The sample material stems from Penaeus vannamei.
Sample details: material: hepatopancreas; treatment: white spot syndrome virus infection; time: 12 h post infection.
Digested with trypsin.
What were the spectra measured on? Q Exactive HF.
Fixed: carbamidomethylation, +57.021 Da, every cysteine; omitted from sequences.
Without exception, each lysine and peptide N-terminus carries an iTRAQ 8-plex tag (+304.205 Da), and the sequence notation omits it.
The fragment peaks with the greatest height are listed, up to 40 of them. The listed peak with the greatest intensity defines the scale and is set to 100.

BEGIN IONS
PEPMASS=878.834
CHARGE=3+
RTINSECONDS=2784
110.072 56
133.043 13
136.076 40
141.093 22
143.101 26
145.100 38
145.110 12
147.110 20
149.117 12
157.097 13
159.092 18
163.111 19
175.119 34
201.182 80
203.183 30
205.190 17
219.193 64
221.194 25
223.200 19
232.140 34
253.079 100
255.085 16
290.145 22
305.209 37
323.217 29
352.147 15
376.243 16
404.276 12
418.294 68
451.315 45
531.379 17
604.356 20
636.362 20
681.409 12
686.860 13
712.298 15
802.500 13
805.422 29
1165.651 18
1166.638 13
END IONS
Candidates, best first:
* IIGVDINEDKFEMAK, probability 90%
Modifications: only the fixed ones | Molecular formula: C97[13C]21H196N27[15N]3O34S | Calculated mass: 2633.4867 Da | Backbone bonds with an ion: 5 of 14 | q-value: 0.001 | Species: Penaeus vannamei
Fragment ions:
418.294: b1
451.315: y1
531.379: b2
636.362: y3-NH3
681.409: y6^2
802.500: b5